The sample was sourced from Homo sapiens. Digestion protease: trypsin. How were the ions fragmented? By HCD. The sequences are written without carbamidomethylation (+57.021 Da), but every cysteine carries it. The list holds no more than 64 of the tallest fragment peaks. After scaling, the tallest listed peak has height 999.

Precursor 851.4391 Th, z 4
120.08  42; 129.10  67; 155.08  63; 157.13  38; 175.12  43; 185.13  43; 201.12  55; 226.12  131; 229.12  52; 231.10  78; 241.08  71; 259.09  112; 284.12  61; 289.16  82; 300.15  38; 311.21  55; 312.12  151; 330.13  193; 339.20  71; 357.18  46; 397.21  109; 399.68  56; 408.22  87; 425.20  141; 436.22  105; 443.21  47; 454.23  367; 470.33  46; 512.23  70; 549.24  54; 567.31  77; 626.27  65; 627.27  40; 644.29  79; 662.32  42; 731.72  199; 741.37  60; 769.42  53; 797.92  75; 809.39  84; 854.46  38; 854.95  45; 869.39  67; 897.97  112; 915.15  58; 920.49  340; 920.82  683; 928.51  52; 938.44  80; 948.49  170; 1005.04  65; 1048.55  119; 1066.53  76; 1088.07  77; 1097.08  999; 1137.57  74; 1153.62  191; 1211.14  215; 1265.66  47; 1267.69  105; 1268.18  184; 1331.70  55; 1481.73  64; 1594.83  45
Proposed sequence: EEALSNPGALDLPSLTSLLSEKAKEFLMENR
Match confidence: 0.99
Mods: none; Calculated mass: 3401.7388 Da; Intensity explained: 90%; Cleavages seen: 25 of 30; Protein match: CST complex subunit STN1 (STN1, Q9H668); Residues: 190-220; Precursor neutral mass: 3401.727 Da
Annotation: imm. F = 120.08; int. PG = 155.08; int. AL-CO = 157.13; y1 = 175.12; int. AL = 185.13; int. LS = 201.12; int. PGA = 226.12; int. LD = 229.12; a2 = 231.10; b2-H2O = 241.08; b2 = 259.09; y2 = 289.16; int. ALD = 300.15; b3-H2O = 312.12; b3 = 330.13; int. PGAL = 339.20; int. GALD = 357.18; b4-H2O = 425.20; b4 = 443.21; int. PGALD = 454.23; b5-H2O = 512.23; y4 = 549.24; int. PGALDL = 567.31; b6-H2O = 626.27; b6-NH3 = 627.27; b6 = 644.29; y5 = 662.32; y19^3 = 731.72; y12^2 = 741.37; y20^3 = 769.42; y13^2 = 797.92; y6 = 809.39; y14^2 = 854.46; b9 = 869.39; y15^2 = 897.97; y25^3 = 920.49; y25^3 isotope = 920.82; y7 = 938.44; y16^2 = 948.49; y17^2 = 1005.04; y18^2 = 1048.55; y8 = 1066.53; y19-H2O^2 = 1088.07; y19^2 = 1097.08; y9 = 1137.57; y20^2 = 1153.62; y21^2 = 1211.14; y10 = 1265.66; y22^2 = 1267.69; y22^2 isotope = 1268.18; y24^2 = 1331.70; y12 = 1481.73; y13 = 1594.83